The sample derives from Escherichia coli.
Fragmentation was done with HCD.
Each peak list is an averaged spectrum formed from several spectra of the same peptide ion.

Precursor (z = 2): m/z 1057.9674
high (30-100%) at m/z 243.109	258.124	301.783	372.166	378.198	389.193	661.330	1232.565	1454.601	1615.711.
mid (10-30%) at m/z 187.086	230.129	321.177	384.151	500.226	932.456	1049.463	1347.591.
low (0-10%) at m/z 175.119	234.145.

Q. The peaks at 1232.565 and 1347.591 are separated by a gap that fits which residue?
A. Subtraction gives 115.026, which matches the residue mass of asparagine (N) with deamidation (115.027).

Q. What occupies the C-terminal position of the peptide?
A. Lysine, written K.

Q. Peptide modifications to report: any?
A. Yes, the peptide has deamidation on N8.

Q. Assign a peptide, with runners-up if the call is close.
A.
1. AWNQPGNN[Deamidated]GQDRDPWGSSK: near certain, 99%

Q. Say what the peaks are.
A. 661.330 = y6, 1232.565 = y11, 1615.711 = y15, 258.124 = b2, 1454.601 = b13, 372.166 = b3, 243.109 = int. NQ, 378.198 = y4, 500.226 = b4, 384.151 = int. PGNN[Deamidated], 230.129 = a2, 932.456 = y8, 1347.591 = y12, 321.177 = y3, 234.145 = y2

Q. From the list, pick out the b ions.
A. b2, b3, b4 and b13.

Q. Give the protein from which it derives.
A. Modulator of FtsH protease HflK (hflK, P0ABC7), residues 2 to 20.